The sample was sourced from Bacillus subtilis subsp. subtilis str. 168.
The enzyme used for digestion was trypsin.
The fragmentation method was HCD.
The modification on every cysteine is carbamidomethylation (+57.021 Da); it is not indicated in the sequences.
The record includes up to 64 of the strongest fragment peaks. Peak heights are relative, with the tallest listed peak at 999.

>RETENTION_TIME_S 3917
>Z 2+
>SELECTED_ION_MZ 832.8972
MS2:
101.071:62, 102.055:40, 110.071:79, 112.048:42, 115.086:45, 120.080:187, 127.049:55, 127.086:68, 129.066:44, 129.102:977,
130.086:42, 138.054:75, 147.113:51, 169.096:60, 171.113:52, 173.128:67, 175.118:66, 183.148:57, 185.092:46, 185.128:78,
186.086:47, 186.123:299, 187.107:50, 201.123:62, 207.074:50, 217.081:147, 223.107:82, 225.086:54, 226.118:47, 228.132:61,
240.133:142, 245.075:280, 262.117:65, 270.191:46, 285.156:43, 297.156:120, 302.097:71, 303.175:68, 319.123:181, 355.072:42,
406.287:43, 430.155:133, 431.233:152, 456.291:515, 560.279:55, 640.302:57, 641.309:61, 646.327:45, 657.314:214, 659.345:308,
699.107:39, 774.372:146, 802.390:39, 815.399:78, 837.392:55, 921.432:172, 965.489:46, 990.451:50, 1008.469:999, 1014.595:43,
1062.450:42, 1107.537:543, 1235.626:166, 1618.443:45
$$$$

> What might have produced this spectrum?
{"DEGQKVSFDVEQGAR": "99%"}

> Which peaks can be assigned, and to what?
imm Q at 101.071, imm E at 102.055, imm F at 120.080, internal GA at 129.066, internal VS-H2O at 169.096, y1 at 175.118, internal GQ at 186.086, internal VS at 187.107, a2 at 217.081, b2 at 245.075, b3 at 302.097, y3 at 303.175, b4 at 430.155, y4 at 431.233, y5 at 560.279, b6 at 657.314, y6 at 659.345, y7 at 774.372, y8 at 921.432, y9-H2O at 990.451, y9 at 1008.469, y10 at 1107.537, y11 at 1235.626